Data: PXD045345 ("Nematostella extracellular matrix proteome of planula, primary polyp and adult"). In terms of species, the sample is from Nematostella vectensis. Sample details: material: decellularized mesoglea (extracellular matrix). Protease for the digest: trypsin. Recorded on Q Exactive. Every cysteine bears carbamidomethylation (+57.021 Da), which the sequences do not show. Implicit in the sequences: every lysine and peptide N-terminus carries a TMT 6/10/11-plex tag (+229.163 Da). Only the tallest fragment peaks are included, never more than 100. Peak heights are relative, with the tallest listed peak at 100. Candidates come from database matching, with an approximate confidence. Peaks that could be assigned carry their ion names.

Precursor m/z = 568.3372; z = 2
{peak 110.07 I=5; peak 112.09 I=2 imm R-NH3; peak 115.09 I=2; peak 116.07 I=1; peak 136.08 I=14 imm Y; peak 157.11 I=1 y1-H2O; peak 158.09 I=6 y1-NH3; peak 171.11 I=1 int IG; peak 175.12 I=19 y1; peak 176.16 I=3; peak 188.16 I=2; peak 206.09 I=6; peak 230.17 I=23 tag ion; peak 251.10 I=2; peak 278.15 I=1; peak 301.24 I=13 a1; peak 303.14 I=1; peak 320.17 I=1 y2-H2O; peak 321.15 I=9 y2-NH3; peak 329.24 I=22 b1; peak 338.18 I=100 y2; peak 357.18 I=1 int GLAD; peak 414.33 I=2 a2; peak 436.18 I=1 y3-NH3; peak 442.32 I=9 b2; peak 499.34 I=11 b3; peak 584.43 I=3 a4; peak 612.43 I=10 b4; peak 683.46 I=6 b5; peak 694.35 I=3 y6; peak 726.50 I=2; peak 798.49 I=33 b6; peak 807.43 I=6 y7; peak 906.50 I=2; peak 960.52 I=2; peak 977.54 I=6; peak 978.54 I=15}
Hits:
- VIGLADYR (near certain)
Formula: C49[13C]4H87N12[15N]O14
Calculated monoisotopic mass: 1134.6600 Da
Precursor mass error: -0.1 ppm
Explained intensity: 86%
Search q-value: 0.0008
Protein match: Nucleolar protein 56 (NEMVEDRAFT_v1g170437, A7SGM6)
Residues: 272-279